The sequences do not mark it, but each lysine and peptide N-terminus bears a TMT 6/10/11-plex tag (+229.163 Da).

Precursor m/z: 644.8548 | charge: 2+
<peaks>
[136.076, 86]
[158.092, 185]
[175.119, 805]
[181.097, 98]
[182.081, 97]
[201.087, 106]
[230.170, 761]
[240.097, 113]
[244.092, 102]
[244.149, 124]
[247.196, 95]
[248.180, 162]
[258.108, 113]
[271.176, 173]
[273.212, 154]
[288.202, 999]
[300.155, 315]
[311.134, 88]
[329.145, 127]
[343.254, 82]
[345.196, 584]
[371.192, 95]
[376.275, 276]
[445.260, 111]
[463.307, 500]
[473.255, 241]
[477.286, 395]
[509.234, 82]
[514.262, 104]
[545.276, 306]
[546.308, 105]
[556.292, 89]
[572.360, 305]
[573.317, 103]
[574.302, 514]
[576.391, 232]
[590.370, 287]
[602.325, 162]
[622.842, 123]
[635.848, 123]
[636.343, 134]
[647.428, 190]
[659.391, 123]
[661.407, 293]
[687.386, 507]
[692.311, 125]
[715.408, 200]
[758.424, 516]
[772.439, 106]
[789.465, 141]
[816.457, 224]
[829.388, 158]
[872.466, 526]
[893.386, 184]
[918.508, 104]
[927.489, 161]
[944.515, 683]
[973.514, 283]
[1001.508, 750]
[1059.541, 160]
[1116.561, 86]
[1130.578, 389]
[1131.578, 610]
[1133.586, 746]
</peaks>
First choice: DQTLANELR (0.99)
Modified residues: only the fixed ones
Molecular formula: C51[13C]4H94N15[15N]O19
Cleavages seen: 8 of 8
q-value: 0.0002
Protein's organism: Drosophila melanogaster
Neutral mass: 1287.695 Da
Fragment matches:
| m/z | ion |
|---|---|
| 158.092 | y1-17 |
| 175.119 | y1 |
| 230.170 | intact tag |
| 244.092 | int. NE |
| 271.176 | y2-17 |
| 288.202 | y2 |
| 345.196 | b1 |
| 445.260 | a2 |
| 473.255 | b2 |
| 514.262 | y4-17 |
| 546.308 | a3 |
| 556.292 | b3-18 |
| 574.302 | b3 |
| 602.325 | y5 |
| 635.848 | parent-18^2 |
| 636.343 | parent-17^2 |
| 659.391 | a4 |
| 687.386 | b4 |
| 715.408 | y6 |
| 758.424 | b5 |
| 816.457 | y7 |
| 872.466 | b6 |
| 927.489 | y8-17 |
| 944.515 | y8 |
| 973.514 | a7 |
| 1001.508 | b7 |

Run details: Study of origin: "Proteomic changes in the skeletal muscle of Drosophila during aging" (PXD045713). The sample material stems from Drosophila melanogaster. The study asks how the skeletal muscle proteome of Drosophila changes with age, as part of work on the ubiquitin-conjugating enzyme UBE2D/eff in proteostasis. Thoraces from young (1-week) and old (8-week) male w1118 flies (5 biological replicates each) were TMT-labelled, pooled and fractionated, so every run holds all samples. Peptides were produced with trypsin as the protease. For these measurements the instrument was Orbitrap Fusion and fragmentation was done by HCD.